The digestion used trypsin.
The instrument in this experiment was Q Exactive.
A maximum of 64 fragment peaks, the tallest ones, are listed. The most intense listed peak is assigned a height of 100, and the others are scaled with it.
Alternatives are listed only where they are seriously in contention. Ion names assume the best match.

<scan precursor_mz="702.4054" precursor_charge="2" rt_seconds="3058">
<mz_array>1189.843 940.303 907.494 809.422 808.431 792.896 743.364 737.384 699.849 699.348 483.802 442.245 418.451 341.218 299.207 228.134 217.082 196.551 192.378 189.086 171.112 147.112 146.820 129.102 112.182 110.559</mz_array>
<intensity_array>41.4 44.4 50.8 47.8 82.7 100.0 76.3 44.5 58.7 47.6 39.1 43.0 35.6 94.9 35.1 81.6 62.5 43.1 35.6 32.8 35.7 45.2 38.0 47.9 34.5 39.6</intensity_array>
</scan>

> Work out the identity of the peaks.
147.112 (y1), 341.218 (y3), 737.384 (y7), 808.431 (y8), 907.494 (y9), 171.112 (b2), 228.134 (b3), 129.102 (y1-H2O)

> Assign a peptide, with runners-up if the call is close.
VAGVAVVAPNANPPK 99%

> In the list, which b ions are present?
b2 and b3.

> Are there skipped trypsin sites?
Zero.